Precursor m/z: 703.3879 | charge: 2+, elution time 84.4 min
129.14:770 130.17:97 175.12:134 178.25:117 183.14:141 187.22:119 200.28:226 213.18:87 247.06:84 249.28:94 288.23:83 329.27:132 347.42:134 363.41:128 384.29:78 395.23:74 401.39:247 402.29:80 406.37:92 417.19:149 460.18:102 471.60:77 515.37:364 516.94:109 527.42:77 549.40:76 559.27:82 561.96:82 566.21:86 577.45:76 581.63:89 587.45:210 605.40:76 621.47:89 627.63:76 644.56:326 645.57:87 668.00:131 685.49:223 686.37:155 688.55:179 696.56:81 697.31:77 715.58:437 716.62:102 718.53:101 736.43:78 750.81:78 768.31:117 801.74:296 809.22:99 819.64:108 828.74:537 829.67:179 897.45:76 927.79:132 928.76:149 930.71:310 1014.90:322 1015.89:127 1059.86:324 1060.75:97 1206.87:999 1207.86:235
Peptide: AKFEELTADLLR [99%]
Modified residues: none
Monoisotopic mass: 1404.7613 Da
Precursor mass error: -0.0 ppm
Cleavages seen: 10 of 11
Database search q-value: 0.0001
From protein: Chaperone protein DnaK (dnaK, Q9RY23)
Organism: Deinococcus radiodurans
Stretches of unproven order: A8-D9
Peak annotations:
129.14 770 ?
130.17 97 ?
175.12 134 y_1
178.25 117 ?
183.14 141 b_2-NH3
187.22 119 ?
200.28 226 b_2
213.18 87 ?
247.06 84 ?
249.28 94 ?
288.23 83 y_2
329.27 132 b_3-H2O
347.42 134 b_3
363.41 128 ?
384.29 78 y_3-NH3
395.23 74 ?
401.39 247 y_3
402.29 80 y_3 13C
406.37 92 ?
417.19 149 ?
460.18 102 ?
471.60 77 ?
515.37 364 ?
516.94 109 ?
527.42 77 ?
549.40 76 ?
559.27 82 ?
561.96 82 ?
566.21 86 ?
577.45 76 a_5
581.63 89 ?
587.45 210 y_5 or b_5-H2O
605.40 76 b_5
621.47 89 ?
627.63 76 ?
644.56 326 ?
645.57 87 ?
668.00 131 y_11++
685.49 223 ?
686.37 155 ?
688.55 179 y_6
696.56 81 ?
697.31 77 ?
715.58 437 ?
716.62 102 ?
718.53 101 b_6
736.43 78 ?
750.81 78 ?
768.31 117 ?
801.74 296 y_7
809.22 99 ?
819.64 108 b_7
828.74 537 ?
829.67 179 ?
897.45 76 ?
927.79 132 ?
928.76 149 ?
930.71 310 y_8
1014.90 322 ?
1015.89 127 ?
1059.86 324 y_9
1060.75 97 y_9 13C
1206.87 999 y_10
1207.86 235 y_10 13C

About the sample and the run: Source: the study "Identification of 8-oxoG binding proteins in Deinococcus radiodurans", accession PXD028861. Source organism: Deinococcus radiodurans R1 = ATCC 13939 = DSM 20539. Sample details: strain: R1 (ATCC 13939); material: whole-cell lysate; genotype: wild type; treatment: 8-oxoG-modified RNA bait; medium: TGY; time: harvested at OD600 0.8; extract: RNA affinity pull-down eluate. Digestion enzyme: trypsin. The fragmentation method was HCD. The fragment scans are low resolution (about ±0.5 m/z).